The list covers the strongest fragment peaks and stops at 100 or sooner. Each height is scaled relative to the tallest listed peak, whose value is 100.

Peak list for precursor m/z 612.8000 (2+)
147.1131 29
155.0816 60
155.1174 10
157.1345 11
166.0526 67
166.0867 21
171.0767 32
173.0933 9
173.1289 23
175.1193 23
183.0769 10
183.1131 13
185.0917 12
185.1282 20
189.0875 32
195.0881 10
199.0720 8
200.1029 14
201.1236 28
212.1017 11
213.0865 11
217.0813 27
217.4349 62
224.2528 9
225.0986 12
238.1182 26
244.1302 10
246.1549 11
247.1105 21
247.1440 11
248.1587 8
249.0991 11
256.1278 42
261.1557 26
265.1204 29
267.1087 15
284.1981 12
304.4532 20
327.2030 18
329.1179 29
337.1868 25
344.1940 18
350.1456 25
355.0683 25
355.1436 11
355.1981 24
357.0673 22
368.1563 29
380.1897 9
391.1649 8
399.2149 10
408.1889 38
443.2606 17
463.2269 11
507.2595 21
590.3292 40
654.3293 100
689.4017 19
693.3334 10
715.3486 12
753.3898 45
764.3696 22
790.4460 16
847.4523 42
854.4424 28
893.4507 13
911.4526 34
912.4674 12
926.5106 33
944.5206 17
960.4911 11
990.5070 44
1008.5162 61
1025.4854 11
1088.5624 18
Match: TDPGTVFVM(ox)NK
Certainty: 0.99
Modified residues: oxidation on M9; Molecular formula: C53H85N13O18S; Calculated mass: 1223.5856 Da; Precursor mass error: -0.1 ppm; Share of listed intensity explained: 43%; Protein: Large ribosomal subunit protein mL39 (MRPL39, Q9NYK5); Neutral mass: 1223.585 Da
Annotation: y1 (147.1131), a2 (189.0875), b2-18 (199.0720), b2 (217.0813), PGT-18 internal (238.1182), y2-17 (244.1302), PGT internal (256.1278), y2 (261.1557), y3-64 (344.1940), PGTV internal (355.1981), y3-17 (391.1649), y3 (408.1889), y4-64 (443.2606), y4 (507.2595), y5-64 (590.3292), y5 (654.3293), y6-64 (689.4017), y6 (753.3898), y7-64 (790.4460), y7 (854.4424), y8-18 (893.4507), y8 (911.4526), y9-64 (944.5206), y9-18 (990.5070), y9 (1008.5162)

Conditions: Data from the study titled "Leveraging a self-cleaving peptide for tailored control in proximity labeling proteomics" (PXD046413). Sample from Homo sapiens. Sample conditions: material: cells; extract: streptavidin pull-down of biotinylated proteins. Proteins were cut into peptides with trypsin. The experiment used Q Exactive HF as its mass spectrometer. Fragment peaks have been charge-reduced to 1+ wherever their charge could be determined.